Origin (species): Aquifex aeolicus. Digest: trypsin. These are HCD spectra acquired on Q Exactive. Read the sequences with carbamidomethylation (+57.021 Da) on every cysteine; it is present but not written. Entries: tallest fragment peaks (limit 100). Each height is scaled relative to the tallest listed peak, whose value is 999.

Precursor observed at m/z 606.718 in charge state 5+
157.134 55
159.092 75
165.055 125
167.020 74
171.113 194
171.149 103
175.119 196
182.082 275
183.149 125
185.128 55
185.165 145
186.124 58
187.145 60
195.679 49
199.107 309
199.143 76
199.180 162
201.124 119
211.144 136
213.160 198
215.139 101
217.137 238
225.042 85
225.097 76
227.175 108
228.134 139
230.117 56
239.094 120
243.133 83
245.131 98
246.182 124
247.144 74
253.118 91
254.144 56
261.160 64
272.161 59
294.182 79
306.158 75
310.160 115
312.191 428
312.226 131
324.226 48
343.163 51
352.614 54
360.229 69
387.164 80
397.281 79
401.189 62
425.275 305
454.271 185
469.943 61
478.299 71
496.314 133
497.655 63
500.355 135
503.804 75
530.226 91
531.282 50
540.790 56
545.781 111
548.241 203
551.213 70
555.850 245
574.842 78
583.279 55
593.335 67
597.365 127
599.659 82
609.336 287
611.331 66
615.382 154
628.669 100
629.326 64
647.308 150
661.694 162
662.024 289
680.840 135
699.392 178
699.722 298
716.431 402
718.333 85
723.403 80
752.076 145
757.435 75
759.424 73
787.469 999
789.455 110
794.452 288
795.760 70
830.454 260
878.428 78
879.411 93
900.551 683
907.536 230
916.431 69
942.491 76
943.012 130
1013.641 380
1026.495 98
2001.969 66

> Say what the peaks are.
y2 246.182; y5 609.336; y7 794.452; y8 907.536; y8²⁺ 454.271; y9²⁺ 503.804; y11²⁺ 574.842; y16²⁺ 830.454; y17³⁺ 599.659; y18²⁺ 942.491; y18³⁺ 628.669; y19³⁺ 661.694; y20³⁺ 699.392; y22³⁺ 752.076; b2 171.113; b3 272.161; b5 548.241; b6 647.308; b4-H2O 401.189; b5-H2O 530.226; AEAA internal 343.163; y19³⁺ iso1 662.024; y20³⁺ iso1 699.722

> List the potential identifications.
IGTM(+15.99)EVESALVSHPDVAEAAVIGKPHEVK (99%)